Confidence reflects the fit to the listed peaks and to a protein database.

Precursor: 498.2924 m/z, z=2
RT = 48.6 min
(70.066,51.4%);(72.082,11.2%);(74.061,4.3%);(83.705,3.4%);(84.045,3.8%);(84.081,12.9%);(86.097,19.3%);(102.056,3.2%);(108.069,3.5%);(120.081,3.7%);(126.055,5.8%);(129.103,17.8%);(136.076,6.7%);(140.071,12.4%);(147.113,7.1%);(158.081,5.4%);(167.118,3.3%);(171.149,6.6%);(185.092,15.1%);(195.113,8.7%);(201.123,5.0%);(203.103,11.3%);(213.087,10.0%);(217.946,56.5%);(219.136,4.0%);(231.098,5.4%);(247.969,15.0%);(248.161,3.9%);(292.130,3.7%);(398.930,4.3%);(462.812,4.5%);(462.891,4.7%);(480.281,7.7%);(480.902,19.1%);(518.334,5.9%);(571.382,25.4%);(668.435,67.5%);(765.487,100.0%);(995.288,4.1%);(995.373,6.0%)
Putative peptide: ETPPPLLTK
Confidence: 0.99
Alternative assignments: none
Modified residues: none | Chemical formula: C46H78N10O14 | Share of listed intensity explained: 63% | Cleavages seen: 5 of 8 | Protein's organism: Homo sapiens | Neutral mass: 994.570 Da | Order not fixed by the main ion series: E1-T2, P5-L7
Ions assigned:
70.066	P immonium
74.061	T immonium
84.045	E-H2O immonium
84.081	K-NH3 immonium
86.097	L/I immonium
102.056	a1
129.103	y1-H2O
147.113	y1
167.118	internal PP-CO
195.113	internal PP
203.103	a2
213.087	b2-H2O
231.098	b2
248.161	y2
518.334	internal PPPLL
571.382	y5
668.435	y6
765.487	y7

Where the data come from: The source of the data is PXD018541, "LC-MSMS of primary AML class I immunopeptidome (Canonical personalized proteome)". Organism of origin: Homo sapiens. The peptides were analyzed without enzymatic digestion. The instrument in this experiment was Q Exactive HF.